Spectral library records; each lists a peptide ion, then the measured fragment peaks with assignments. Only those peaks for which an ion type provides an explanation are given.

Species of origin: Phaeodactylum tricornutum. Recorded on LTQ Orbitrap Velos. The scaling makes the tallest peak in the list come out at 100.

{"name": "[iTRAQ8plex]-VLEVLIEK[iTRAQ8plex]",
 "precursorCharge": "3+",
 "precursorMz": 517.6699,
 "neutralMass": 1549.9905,
 "peaks": {"102.055": [6, "immonium E"], "199.181": [11, "int. LI-CO"], "213.160": [3, "int. VL"], "215.139": [6, "int. LE-CO"], "227.176": [4, "int. LI"], "243.134": [11, "int. LE"], "305.215": [3, "cleaved tag"], "342.201": [3, "int. LEV"], "347.224": [8, "y3(2+)"], "404.279": [15, "b1"], "451.315": [45, "y1"], "562.348": [18, "y2-H2O"], "580.358": [100, "y2"], "646.405": [91, "b3"], "693.442": [59, "y3"], "717.482": [4, "a4"], "745.473": [98, "b4"], "806.525": [14, "y4"], "830.564": [3, "a5"], "858.557": [68, "b5"], "905.593": [3, "y5"], "971.642": [6, "b6"]}}
Reliability: high, 99%

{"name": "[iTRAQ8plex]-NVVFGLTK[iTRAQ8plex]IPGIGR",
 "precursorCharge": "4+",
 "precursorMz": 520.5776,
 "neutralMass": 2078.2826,
 "peaks": {"175.119": [10, "y1"], "419.253": [60, "b1"], "490.326": [22, "a2"], "499.298": [89, "y5"], "518.320": [100, "b2"], "522.840": [9, "y7(2+)"], "573.368": [19, "y8(2+)"], "612.381": [8, "y6"], "617.390": [32, "b3"], "658.419": [33, "y10(2+)"], "731.954": [98, "y11(2+)"], "734.456": [10, "b8(2+)"], "781.489": [13, "y12(2+)"], "821.476": [13, "b5"]}}
Reliability: high, 99%

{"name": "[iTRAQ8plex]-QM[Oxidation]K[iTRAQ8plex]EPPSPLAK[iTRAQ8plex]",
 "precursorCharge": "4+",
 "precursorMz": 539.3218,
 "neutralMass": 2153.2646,
 "peaks": {"183.149": [14, "int. PL-CO"], "211.144": [6, "int. PL"], "264.134": [17, "int. PPS-H2O"], "282.145": [21, "int. PPS"], "305.215": [6, "cleaved tag"], "366.748": [16, "y4(2+)"], "433.269": [14, "b1"], "451.315": [32, "y1"], "492.282": [6, "int. PPSPL"], "506.804": [14, "b3(2+)"], "507.317": [17, "y7(2+)"], "522.353": [58, "y2"], "571.325": [100, "b4(2+)"], "619.852": [8, "b5(2+)"], "635.436": [16, "y3"], "702.889": [31, "b7-H2O(2+)"], "711.894": [26, "b7(2+)"], "732.490": [15, "y4"]}}
Reliability: high, 99%

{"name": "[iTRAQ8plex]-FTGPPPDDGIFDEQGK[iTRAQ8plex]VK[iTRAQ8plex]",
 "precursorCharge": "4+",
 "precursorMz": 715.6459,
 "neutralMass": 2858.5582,
 "peaks": {"305.215": [8, "cleaved tag"], "451.313": [21, "y1"], "452.276": [10, "b1"], "482.187": [6, "int. PPDDG"], "520.354": [16, "y4(2+)"], "550.385": [13, "y2"], "553.321": [6, "b2"], "592.335": [10, "b3-H2O"], "610.345": [100, "b3"], "648.902": [14, "y6(2+)"], "649.412": [7, "y6(2+) isotope"], "706.418": [21, "y7(2+)"], "707.403": [7, "b4"], "718.393": [15, "y14(3+)"], "779.952": [55, "y8(2+)"], "865.006": [11, "y10(2+)"], "922.514": [7, "y11(2+)"], "980.030": [9, "y12(2+)"], "1028.558": [42, "y13(2+)"], "1068.078": [7, "y14-H2O(2+)"], "1077.085": [28, "y14(2+)"], "1188.578": [34, "b9"], "1859.885": [7, "b15-H2O"]}}
Reliability: high, 99%

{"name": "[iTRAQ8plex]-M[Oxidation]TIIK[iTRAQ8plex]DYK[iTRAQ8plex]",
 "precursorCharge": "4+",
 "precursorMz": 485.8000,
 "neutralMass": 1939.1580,
 "peaks": {"136.075": [12, "immonium Y"], "305.208": [17, "cleaved tag"], "451.313": [100, "y1"], "452.243": [23, "b1"], "553.289": [15, "b2"], "581.350": [30, "y4(2+)"], "614.376": [8, "y2"], "637.893": [55, "y5(2+)"], "663.885": [9, "b6(2+)"], "715.464": [15, "b4-CH4SO"], "729.400": [8, "y3"]}}
Reliability: high, 99%

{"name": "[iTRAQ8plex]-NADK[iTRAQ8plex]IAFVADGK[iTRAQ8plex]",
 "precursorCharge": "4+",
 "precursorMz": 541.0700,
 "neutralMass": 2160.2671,
 "peaks": {"305.215": [5, "cleaved tag"], "451.314": [16, "y1"], "508.335": [39, "y2"], "519.308": [100, "b4(2+)"], "575.851": [42, "b5(2+)"], "605.316": [6, "b3"], "611.370": [95, "b6(2+)"], "623.362": [45, "y3"], "676.388": [7, "y4-H2O"], "684.904": [88, "b7(2+)"], "694.400": [39, "y4"], "734.439": [23, "b8(2+)"], "769.957": [5, "b9(2+)"], "793.470": [5, "y5"], "940.533": [6, "y6"]}}
Reliability: high, 99%